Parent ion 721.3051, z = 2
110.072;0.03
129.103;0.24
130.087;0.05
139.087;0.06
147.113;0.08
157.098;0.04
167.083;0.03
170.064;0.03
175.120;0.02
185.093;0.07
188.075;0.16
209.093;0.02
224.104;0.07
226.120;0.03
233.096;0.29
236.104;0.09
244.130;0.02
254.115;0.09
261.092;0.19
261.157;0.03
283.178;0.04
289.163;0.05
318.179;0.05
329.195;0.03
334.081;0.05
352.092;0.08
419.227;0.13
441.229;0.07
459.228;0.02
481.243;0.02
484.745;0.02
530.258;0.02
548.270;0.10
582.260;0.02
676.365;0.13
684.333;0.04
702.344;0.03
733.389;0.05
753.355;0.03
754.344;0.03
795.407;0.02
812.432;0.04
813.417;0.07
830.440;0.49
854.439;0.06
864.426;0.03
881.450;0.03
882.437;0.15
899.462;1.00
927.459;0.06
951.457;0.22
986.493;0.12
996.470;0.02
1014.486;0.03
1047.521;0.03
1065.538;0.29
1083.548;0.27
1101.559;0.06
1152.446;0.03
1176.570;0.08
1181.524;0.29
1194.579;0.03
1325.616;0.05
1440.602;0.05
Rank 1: MEPSS(ph)PGKETGNK
Match confidence: fairly confident
Competing matches: MEPS(ph)SPGKETGNK [doubtful]
The fragments leave the site open.
Mods: phosphorylation on S5
Elemental formula: C55H93N16O25PS
Calculated mass: 1440.5956 Da
Explained intensity: 65%
Protein: Uncharacterized protein (A0A913YDW3)
Residues: 315-327
Stretches of unproven order: M1-E2, P3-S5
Ions assigned, taking the likeliest candidate: y9-H3PO4 at 899.462, y8 at 830.440, a2 at 233.096, y11 at 1181.524, y11-H3PO4 at 1083.548, y1-H2O at 129.103, b2 at 261.092, y6 at 676.365, y4 at 419.227, y10-H3PO4 at 986.493, y5 at 548.270, y1 at 147.113, int. PSS(ph) at 352.092, y8-NH3 at 813.417, int. PS at 185.093, y7 at 733.389, y3 at 318.179, y1-NH3 at 130.087, int. PSS(ph)-H2O at 334.081, y8-H2O at 812.432, int. PGK at 283.178, int. PS-CO at 157.098, y2 at 261.157, int. PS-H2O at 167.083, y5-H2O at 530.258, y2-NH3 at 244.130, y11-H2O²⁺ at 582.260

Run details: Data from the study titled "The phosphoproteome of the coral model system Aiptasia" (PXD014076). Species of origin: Exaiptasia diaphana. Experimental condition: material: whole anemones; extract: TiO2 phosphopeptide enrichment after high pH fractionation. The proteins were cleaved with trypsin. Fragment peaks have been charge-reduced to 1+ wherever their charge could be determined.